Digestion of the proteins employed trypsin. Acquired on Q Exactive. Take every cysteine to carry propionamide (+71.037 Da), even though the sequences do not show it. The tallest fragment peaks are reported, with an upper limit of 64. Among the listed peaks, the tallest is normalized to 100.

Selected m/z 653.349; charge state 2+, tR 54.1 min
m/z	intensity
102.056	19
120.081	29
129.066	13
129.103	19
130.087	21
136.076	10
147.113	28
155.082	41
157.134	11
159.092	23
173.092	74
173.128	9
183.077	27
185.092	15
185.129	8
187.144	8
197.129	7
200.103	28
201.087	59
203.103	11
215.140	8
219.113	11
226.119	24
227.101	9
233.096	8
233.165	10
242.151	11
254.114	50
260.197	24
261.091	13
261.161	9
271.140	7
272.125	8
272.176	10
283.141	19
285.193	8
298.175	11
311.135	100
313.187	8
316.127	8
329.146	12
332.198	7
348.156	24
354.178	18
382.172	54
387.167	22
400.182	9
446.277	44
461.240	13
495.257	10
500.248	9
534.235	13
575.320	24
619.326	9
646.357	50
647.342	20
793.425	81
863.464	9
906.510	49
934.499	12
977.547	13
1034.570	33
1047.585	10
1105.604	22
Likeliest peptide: EAAGALFAEWLK
Confidence: 0.99
Modified residues: none
Elemental formula: C62H92N14O17
Monoisotopic mass: 1304.6765 Da
Neutral mass: 1304.683 Da
Assignments: [(102.056, "a1"), (120.081, "imm F"), (129.066, "internal AG"), (129.103, "y1-18"), (130.087, "y1-17"), (147.113, "y1"), (157.134, "internal AL-28"), (159.092, "imm W"), (173.092, "a2"), (183.077, "b2-18"), (185.129, "internal AL"), (200.103, "internal AAG"), (201.087, "b2"), (219.113, "internal FA"), (233.165, "internal LF-28"), (242.151, "internal GAL"), (254.114, "b3-18"), (260.197, "y2"), (261.161, "internal LF"), (271.140, "internal AAGA"), (272.125, "b3"), (311.135, "b4-18"), (313.187, "internal AGAL"), (316.127, "internal EW"), (329.146, "b4"), (332.198, "internal ALF"), (348.156, "internal FAE"), (382.172, "b5-18"), (387.167, "internal AEW"), (400.182, "b5"), (446.277, "y3"), (461.240, "internal LFAE"), (495.257, "b6-18"), (500.248, "internal AEWL"), (534.235, "internal FAEW"), (575.320, "y4"), (646.357, "y5"), (793.425, "y6"), (906.510, "y7"), (977.547, "y8"), (1034.570, "y9"), (1105.604, "y10")]